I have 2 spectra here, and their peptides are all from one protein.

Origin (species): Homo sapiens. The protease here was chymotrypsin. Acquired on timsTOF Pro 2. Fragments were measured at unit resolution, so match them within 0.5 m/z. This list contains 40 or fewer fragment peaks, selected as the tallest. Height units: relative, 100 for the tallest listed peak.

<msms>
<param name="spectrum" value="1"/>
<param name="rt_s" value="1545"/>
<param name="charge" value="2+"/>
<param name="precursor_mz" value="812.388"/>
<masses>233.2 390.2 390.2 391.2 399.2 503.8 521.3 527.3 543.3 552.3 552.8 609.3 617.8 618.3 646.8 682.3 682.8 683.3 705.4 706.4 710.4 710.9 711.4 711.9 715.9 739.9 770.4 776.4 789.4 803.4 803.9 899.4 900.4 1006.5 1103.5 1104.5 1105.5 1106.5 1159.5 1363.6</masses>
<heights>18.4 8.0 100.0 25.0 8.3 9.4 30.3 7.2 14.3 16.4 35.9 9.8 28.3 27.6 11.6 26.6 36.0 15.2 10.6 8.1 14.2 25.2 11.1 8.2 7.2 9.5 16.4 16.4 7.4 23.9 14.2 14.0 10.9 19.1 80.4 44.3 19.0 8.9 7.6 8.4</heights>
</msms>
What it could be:
- FIEMPTEAKKDEW, 99%
Interpreted peaks: 233.2 -> a2, 390.2 -> b3, 391.2 -> b3 isotope, 503.8 -> y8²⁺, 521.3 -> b4, 543.3 -> y9-H2O²⁺, 552.3 -> y9²⁺, 617.8 -> y10²⁺, 618.3 -> b5, 682.3 -> y11²⁺, 705.4 -> y5, 710.4 -> b12²⁺, 776.4 -> y6, 803.4 -> prec-H2O²⁺, 1006.5 -> y8, 1103.5 -> y9, 1104.5 -> y9 isotope, 1363.6 -> y11

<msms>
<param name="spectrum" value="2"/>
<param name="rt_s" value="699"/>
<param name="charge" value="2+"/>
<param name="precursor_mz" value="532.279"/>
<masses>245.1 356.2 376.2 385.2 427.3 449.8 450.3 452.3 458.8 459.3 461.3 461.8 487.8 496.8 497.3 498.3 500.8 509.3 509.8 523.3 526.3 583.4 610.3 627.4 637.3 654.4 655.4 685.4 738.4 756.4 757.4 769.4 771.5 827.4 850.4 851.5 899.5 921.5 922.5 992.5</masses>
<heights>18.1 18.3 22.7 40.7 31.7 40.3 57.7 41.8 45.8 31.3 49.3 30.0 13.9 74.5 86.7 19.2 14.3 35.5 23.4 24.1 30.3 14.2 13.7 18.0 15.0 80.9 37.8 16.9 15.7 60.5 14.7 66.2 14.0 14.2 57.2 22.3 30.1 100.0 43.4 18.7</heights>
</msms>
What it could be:
- AAAGRVKDEF, 99%
Interpreted peaks: 385.2 -> b8²⁺, 427.3 -> b5, 449.8 -> b9²⁺, 461.3 -> y8²⁺, 487.8 -> y9-H2O²⁺, 496.8 -> y9²⁺, 509.3 -> b6-NH3, 523.3 -> prec-H2O²⁺, 526.3 -> b6, 637.3 -> y5, 654.4 -> b7, 655.4 -> b7 isotope, 769.4 -> b8, 850.4 -> y7, 851.5 -> y7 isotope, 921.5 -> y8, 922.5 -> y8 isotope, 992.5 -> y9

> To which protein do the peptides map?
Microtubule-associated protein 2 (MAP2, P11137).